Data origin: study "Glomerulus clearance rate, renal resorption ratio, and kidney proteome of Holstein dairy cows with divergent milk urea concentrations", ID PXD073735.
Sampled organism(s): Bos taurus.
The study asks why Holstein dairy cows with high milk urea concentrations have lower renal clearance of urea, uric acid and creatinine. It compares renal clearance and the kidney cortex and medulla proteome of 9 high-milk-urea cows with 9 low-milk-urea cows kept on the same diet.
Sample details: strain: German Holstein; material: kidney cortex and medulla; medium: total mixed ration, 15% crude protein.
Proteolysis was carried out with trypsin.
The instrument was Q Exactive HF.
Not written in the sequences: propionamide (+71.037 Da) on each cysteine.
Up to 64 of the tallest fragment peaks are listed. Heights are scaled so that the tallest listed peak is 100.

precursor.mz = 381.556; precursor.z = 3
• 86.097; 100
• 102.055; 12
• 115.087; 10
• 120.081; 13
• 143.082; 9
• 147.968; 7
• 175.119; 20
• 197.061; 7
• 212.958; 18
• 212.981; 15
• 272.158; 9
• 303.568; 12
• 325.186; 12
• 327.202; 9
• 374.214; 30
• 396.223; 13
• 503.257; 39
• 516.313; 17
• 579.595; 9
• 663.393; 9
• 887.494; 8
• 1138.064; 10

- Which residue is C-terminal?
  Residue: arginine (R).

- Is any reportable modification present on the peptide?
  No, nothing to report.

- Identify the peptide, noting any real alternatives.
  AAIASLLEAQR
Certainty: near certain
Alternatives: nothing close

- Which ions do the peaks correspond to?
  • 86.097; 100 imm. L/I
• 102.055; 12 imm. E
• 115.087; 10 a2+
• 120.081; 13 unassigned
• 143.082; 9 b2+
• 147.968; 7 unassigned
• 175.119; 20 y1+
• 197.061; 7 unassigned
• 212.958; 18 unassigned
• 212.981; 15 unassigned
• 272.158; 9 internal IAS
• 303.568; 12 unassigned
• 325.186; 12 unassigned
• 327.202; 9 b4+
• 374.214; 30 y3+
• 396.223; 13 b5-H2O+
• 503.257; 39 y4+
• 516.313; 17 unassigned
• 579.595; 9 unassigned
• 663.393; 9 unassigned
• 887.494; 8 y8+
• 1138.064; 10 unassigned

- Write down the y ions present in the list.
  y1, y3, y4 and y8.

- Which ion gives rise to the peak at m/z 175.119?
  It is y1+ at m/z 175.119: the last residue (R), charge 1+.

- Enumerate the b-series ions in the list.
  b2 and b4.